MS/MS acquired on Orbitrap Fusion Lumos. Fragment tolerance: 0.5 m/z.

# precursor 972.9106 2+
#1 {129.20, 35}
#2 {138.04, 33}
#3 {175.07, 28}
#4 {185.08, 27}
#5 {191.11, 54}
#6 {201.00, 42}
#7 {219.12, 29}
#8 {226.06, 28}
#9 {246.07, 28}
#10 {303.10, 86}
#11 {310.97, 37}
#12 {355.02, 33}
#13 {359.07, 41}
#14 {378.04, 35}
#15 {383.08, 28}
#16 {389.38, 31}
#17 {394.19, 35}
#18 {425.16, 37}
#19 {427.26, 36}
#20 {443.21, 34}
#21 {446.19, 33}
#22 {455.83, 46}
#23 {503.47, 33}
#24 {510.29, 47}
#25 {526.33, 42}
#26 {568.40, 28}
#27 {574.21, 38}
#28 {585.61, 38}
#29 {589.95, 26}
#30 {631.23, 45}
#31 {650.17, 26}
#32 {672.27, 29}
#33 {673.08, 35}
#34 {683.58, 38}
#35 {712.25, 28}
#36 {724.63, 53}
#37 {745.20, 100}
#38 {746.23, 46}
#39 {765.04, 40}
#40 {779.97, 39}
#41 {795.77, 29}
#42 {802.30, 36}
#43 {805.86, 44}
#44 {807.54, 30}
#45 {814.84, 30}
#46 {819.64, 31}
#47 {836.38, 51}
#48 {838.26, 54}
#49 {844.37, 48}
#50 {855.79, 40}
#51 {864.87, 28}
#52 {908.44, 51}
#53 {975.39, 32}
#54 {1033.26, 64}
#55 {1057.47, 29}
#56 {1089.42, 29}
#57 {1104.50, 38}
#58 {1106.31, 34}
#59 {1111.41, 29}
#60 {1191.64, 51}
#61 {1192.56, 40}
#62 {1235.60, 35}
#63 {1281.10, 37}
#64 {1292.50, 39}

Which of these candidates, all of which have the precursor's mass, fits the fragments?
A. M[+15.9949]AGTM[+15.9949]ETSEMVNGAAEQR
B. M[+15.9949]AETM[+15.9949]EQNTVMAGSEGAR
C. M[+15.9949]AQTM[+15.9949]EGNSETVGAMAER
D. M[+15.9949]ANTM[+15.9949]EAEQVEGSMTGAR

Best fit: A
b and y ions matched: 12 for A, 4 for B, 4 for C and 5 for D.

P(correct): 99%
Peak labels: y1 175.07 | a2 191.11 | b2-H2O 201.00 | b2 219.12 | y2 303.10 | b4-H2O 359.07 | y5 574.21 | y6 631.23 | y7 745.20 | y7 iso1 746.23 | y8 844.37 | y9 975.39 | y10 1104.50 | y11 1191.64 | y11 iso1 1192.56 | y12 1292.50